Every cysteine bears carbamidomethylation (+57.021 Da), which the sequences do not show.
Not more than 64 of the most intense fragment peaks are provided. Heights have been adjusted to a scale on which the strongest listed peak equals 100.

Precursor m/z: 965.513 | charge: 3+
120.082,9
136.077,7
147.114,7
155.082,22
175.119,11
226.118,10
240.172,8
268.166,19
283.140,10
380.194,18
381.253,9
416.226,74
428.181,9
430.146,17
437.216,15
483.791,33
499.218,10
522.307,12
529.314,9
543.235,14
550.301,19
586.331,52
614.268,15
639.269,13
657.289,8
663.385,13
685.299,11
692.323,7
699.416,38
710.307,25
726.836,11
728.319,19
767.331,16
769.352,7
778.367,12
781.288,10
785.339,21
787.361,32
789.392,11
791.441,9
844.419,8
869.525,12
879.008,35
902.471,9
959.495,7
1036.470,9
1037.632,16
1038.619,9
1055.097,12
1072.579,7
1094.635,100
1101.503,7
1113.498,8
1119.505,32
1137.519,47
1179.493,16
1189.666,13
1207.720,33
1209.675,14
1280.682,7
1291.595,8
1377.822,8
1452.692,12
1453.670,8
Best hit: GPSGEAGTAGPPGTPGPQGLLGAPGILGLPGSR as its M+1 isotope
Est. probability: 90%
Formula: C126H205N37O41
Monoisotopic mass: 2892.5094 Da
Explained intensity: 69%
Bonds covered: 19 of 32
Protein match: Collagen alpha-2(I) chain (COL1A2, P08123)
Taxon: Homo sapiens
Order not shown by the fragments: G1-P2, S3-E5, G7-T8, P11-G13, P15-G16, P17-Q18, G19-L20, G22-A23, G25-I26, P30-S32
Labelled peaks: b2 at 155.08; y1 at 175.12; internal PQ at 226.12; internal PGI at 268.17; internal GPQ at 283.14; internal PGPQ at 380.19; internal PGIL at 381.25; y4 at 416.23; b5 at 428.18; internal PGPQG at 437.22; y10(2+) at 483.79; b6 at 499.22; y5 at 529.31; internal PGPQGL at 550.30; y6 at 586.33; b8-H2O at 639.27; b8 at 657.29; y7 at 699.42; b9-H2O at 710.31; b9 at 728.32; b10-H2O at 767.33; b10 at 785.34; y9 at 869.53; y19(2+) at 879.01; parent-NH3(3+) at 959.50; b13 at 1036.47; y23(2+) at 1055.10; y12 at 1094.64; b14-H2O at 1119.51; b14 at 1137.52; y13 at 1207.72; b16 at 1291.60; y15 at 1377.82

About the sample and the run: The sample analysed here came from Homo sapiens. Recorded for this sample: material: cell line; strain: IOSE7576. Digestion: trypsin. Fragmented using HCD.